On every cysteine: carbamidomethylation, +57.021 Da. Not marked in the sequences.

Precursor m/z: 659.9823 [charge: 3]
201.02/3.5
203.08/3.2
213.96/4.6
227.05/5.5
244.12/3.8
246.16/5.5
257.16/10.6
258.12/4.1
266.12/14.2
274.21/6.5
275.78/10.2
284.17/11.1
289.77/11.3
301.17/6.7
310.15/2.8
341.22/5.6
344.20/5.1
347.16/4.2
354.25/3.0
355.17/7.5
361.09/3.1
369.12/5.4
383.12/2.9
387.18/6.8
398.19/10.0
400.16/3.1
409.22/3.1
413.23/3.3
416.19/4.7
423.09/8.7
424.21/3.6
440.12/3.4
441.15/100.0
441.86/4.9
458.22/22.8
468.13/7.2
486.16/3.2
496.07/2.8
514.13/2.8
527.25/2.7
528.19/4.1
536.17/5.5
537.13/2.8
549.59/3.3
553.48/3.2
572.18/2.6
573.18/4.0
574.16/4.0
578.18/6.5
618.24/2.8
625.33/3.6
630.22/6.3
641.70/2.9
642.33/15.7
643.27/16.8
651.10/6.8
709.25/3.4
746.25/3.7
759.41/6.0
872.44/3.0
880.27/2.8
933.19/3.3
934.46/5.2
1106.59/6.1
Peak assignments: 880.27 is y7 | 1106.59 is y9 +PE | 441.15 is b3 +RHF | 578.18 is b4 +H | 289.77 is b4^2+ | 709.25 is b5 +M | 872.44 is b6 +Y | 423.09 is b3-18 | 266.12 is a2 | 413.23 is a3
Match: RHFHMYPELSFQEEK
Posterior probability: 0.95
Lower-ranked matches: none close
Calculated monoisotopic mass: 1976.9203 Da; Error: +2.4 ppm; Bond coverage: 5 of 14; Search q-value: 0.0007; Protein: Putative amidohydrolase YhaA (yhaA, O07598); Residues: 26-40; Taxon: Bacillus subtilis; Order not shown by the fragments: R1-F3, P7-E8, L9-K15

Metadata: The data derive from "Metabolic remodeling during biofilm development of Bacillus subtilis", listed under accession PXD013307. In terms of species, the sample is from Bacillus subtilis subsp. subtilis NCIB 3610 = ATCC 6051 = DSM 10. Experimental condition: strain: NCIB 3610; material: pellicle biofilm cells; time: 28 h. The proteins were cleaved with trypsin. Fragmentation type: HCD. Expect fragment mass errors of up to 0.5 m/z.